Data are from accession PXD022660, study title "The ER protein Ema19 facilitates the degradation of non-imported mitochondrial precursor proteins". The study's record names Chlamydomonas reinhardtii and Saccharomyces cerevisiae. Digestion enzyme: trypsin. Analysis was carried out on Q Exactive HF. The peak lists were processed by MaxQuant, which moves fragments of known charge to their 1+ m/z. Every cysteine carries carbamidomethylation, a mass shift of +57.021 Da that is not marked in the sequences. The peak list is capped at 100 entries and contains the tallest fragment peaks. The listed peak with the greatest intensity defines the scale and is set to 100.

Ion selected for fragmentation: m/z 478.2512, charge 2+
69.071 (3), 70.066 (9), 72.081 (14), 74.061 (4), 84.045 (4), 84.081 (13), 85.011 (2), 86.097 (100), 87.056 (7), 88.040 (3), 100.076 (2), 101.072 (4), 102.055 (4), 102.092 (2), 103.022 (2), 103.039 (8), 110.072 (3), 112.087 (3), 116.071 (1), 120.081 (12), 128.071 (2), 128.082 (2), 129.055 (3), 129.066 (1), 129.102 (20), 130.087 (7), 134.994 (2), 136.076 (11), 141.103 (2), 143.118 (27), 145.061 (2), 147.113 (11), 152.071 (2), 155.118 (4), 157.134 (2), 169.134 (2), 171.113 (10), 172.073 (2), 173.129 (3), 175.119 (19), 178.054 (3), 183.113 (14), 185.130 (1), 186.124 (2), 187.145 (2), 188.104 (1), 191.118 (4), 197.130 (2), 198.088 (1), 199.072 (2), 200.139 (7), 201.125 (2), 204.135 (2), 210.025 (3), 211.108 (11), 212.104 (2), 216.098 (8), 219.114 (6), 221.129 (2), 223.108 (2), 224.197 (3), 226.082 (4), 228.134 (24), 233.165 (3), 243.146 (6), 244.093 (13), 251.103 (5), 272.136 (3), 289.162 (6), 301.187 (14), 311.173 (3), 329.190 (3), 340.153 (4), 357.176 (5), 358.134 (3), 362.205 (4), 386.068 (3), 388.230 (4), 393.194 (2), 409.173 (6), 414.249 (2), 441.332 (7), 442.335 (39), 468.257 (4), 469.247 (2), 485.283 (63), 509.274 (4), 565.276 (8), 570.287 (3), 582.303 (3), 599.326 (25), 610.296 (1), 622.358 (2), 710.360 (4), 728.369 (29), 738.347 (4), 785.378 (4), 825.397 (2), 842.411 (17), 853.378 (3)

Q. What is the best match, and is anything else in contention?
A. INENPVNR
Reliability: 0.99
Could also be: none found

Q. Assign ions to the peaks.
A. Imm-P = 70.066; Imm-V = 72.081; Imm-E-18 = 84.045; Imm-L/I = 86.097; Imm-N = 87.056; Imm-E = 102.055; Imm-R-17 = 112.087; int PV-28 = 169.134; y1 = 175.119; int PV = 197.130; a2 = 200.139; b2-17 = 211.108; int NP = 212.104; int NE-28 = 216.098; int NE-18 = 226.082; b2 = 228.134; y4^2+ = 243.146; int NE = 244.093; y2-17 = 272.136; y2 = 289.162; int NPV = 311.173; b3-17 = 340.153; b3 = 357.176; int NEN = 358.134; y3 = 388.230; y4-17 = 468.257; precursor-18^2+ = 469.247; y4 = 485.283; y5-17 = 582.303; y5 = 599.326; y6-18 = 710.360; y6 = 728.369; y7 = 842.411

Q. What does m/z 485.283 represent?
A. At m/z 485.283: y4, corresponding to the last 4 residues (PVNR), charge 1+.

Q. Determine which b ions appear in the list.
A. b2 and b3.

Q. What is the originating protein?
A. Cytosolic neutral trehalase (NTH1, P32356, Saccharomyces cerevisiae), residues 177 to 184.